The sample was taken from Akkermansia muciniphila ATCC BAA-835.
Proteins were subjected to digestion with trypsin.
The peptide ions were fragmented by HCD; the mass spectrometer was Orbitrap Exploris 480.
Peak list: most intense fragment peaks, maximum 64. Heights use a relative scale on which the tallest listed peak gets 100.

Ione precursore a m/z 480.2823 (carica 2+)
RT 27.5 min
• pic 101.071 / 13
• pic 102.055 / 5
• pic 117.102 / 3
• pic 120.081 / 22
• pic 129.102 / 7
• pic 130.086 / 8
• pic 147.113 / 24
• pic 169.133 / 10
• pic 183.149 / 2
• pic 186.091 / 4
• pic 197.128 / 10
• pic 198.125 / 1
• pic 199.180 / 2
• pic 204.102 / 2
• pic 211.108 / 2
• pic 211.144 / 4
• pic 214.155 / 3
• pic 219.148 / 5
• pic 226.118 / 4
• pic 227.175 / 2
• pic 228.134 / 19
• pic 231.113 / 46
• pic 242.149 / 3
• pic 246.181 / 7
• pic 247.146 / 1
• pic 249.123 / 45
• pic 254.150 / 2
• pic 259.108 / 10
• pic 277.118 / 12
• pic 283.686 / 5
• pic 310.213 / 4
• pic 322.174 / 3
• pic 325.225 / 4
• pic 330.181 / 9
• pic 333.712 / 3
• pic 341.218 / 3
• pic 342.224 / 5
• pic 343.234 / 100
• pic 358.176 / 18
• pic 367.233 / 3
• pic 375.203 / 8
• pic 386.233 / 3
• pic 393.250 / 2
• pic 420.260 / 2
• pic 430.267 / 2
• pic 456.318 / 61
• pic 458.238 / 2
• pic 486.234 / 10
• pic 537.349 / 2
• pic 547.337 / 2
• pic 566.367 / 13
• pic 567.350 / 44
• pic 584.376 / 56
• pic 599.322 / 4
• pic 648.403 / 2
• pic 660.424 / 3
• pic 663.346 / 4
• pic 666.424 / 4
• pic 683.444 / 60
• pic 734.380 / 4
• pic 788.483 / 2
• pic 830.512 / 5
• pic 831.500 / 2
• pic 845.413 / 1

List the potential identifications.
EFVQLPVK
Est. probability: 99%

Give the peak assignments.
147.113 [y1 +K]; 246.181 [y2 +V]; 343.234 [y3 +P]; 456.318 [y4 +L]; 584.376 [y5 +Q]; 683.444 [y6 +V]; 342.224 [y6(2+)]; 830.512 [y7 +F]; 277.118 [b2 +EF]; 129.102 [y1-18]; 130.086 [y1-17]; 325.225 [y3-18]; 567.350 [y5-17]; 666.424 [y6-17]; 333.712 [y6-17(2+)]; 259.108 [b2-18]; 358.176 [b3-18]; 486.234 [b4-18]; 599.322 [b5-18]; 102.055 [a1]; 249.123 [a2]; 169.133 [internal PV-28]; 183.149 [internal LP-28]; 197.128 [internal PV]; 211.144 [internal LP]; 214.155 [internal QL-28]; 228.134 [internal VQ]; 242.149 [internal QL]; 310.213 [internal LPV]; 341.218 [internal VQL]; 375.203 [internal FVQ]; 101.071 [immonium Q]; 120.081 [immonium F]